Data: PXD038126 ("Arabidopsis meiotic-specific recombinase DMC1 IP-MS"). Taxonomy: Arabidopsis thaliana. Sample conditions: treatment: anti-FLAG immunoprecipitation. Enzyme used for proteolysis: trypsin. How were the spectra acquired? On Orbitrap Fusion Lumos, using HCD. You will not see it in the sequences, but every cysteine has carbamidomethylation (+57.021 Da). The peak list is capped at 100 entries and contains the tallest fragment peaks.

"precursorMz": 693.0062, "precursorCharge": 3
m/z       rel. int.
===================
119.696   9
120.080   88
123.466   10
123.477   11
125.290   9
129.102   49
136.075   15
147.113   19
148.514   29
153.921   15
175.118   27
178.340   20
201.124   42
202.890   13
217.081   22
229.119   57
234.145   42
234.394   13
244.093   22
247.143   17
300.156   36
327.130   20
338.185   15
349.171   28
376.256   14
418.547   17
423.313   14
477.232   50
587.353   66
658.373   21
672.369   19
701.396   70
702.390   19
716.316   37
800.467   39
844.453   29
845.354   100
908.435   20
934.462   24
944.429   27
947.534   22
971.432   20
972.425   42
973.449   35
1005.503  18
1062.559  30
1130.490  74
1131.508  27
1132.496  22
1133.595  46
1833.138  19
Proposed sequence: KLEDDDEVADFVNPNTKK
Match probability: 0.99
Next best: none
PTMs: none; Elemental formula: C89H141N23O34; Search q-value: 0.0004; Order not fixed by the main ion series: K1-D6, P14-N15, T16-K17
Interpreted peaks: F immonium (120.080), y1-H2O (129.102), y1 (147.113), int(EV-CO) (201.124), int(EV) (229.119), int(FV) (247.143), int(EVA) (300.156), y3 (376.256), y5 (587.353), y6 (701.396), b6 (716.316), y7 (800.467), b7 (845.354), b8 (944.429), y8 (947.534), y9 (1062.559), b10 (1130.490), y10 (1133.595)